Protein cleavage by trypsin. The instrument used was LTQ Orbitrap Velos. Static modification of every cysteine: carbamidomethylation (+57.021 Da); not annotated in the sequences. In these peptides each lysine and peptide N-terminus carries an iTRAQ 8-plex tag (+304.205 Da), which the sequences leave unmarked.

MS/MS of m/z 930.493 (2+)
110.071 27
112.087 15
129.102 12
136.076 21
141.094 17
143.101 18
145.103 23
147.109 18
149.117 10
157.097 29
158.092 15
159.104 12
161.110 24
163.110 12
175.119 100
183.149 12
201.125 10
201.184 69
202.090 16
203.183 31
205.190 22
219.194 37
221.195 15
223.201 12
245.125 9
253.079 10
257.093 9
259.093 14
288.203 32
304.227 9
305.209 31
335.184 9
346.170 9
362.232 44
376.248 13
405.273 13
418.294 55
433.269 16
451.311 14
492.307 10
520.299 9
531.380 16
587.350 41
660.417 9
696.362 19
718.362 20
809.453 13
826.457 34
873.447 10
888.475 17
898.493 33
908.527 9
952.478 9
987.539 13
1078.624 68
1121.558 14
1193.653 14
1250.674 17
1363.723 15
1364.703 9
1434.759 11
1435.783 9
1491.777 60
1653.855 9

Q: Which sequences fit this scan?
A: GASM[Oxidation]DGLVLSFVTSR
Confidence in the match: 99%

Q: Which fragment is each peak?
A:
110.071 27 none
112.087 15 Imm-R-NH3
129.102 12 none
136.076 21 none
141.094 17 none
143.101 18 none
145.103 23 none
147.109 18 none
149.117 10 none
157.097 29 none
158.092 15 y1-NH3+
159.104 12 none
161.110 24 none
163.110 12 none
175.119 100 y1+
183.149 12 none
201.125 10 none
201.184 69 none
202.090 16 none
203.183 31 none
205.190 22 none
219.194 37 none
221.195 15 none
223.201 12 none
245.125 9 y2-NH3+
253.079 10 none
257.093 9 none
259.093 14 none
288.203 32 none
304.227 9 none
305.209 31 none
335.184 9 none
346.170 9 y3-NH3+
362.232 44 b1+
376.248 13 none
405.273 13 a2+
418.294 55 none
433.269 16 b2+
451.311 14 none
492.307 10 a3+
520.299 9 b3+
531.380 16 none
587.350 41 none
660.417 9 none
696.362 19 y6+
718.362 20 b5-CH4SO+
809.453 13 y7+
826.457 34 none
873.447 10 none
888.475 17 b7-CH4SO+
898.493 33 parent-CH4SO++
908.527 9 y8+
952.478 9 b7+
987.539 13 b8-CH4SO+
1078.624 68 y10+
1121.558 14 none
1193.653 14 y11+
1250.674 17 none
1363.723 15 y13-CH4SO+
1364.703 9 none
1434.759 11 y14-CH4SO+
1435.783 9 none
1491.777 60 none
1653.855 9 none

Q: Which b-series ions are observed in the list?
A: b1, b2, b3 and b7.